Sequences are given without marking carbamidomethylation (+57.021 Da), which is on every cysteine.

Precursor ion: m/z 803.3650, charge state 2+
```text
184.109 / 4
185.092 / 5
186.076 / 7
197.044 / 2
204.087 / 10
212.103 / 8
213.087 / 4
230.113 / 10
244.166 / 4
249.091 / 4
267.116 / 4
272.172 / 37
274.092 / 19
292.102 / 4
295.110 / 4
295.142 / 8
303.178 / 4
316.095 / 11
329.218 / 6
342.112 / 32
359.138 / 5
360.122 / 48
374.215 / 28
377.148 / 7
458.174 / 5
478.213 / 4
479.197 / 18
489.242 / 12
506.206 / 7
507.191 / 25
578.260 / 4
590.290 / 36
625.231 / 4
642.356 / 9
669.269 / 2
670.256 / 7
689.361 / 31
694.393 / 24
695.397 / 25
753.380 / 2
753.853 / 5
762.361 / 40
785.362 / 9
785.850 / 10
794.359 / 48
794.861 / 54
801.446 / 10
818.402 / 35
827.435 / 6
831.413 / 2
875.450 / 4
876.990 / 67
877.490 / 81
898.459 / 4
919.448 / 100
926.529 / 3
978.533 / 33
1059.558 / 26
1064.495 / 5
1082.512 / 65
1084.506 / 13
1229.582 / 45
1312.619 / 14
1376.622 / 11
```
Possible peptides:
- QTM(ox)FYTEVTDAQR, 0.99
Mods: oxidation on M3 | Molecular formula: C68H104N18O25S | Error: +0.9 ppm | Backbone bonds with an ion: 10 of 12 | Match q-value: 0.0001 | Protein: Uridine diphosphate glucose pyrophosphatase NUDT14 (NUDT14, O95848)
Fragment assignments:
212.10,b2-H2O
213.09,b2-NH3
230.11,b2
249.09,int TM(ox)
267.12,int M(ox)F-CO
295.11,int M(ox)F
303.18,y2
359.14,b3-H2O
360.12,b3-NH3
374.22,y3
377.15,b3
458.17,int M(ox)FY
489.24,y4
506.21,b4-H2O
507.19,b4-NH3
590.29,y5
669.27,b5-H2O
670.26,b5-NH3
689.36,y6
794.36,precursor-H2O++
794.86,precursor-H2O++ iso1
818.40,y7
919.45,y8
1064.50,y9-H2O
1082.51,y9
1229.58,y10
1312.62,y11-CH4SO
1376.62,y11

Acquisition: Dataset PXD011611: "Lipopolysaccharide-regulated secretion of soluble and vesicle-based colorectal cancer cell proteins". The specimen is from Homo sapiens. The sample: health: colorectal cancer. Peptides were produced with trypsin as the protease. The instrument was Q Exactive, and the fragmentation method was HCD.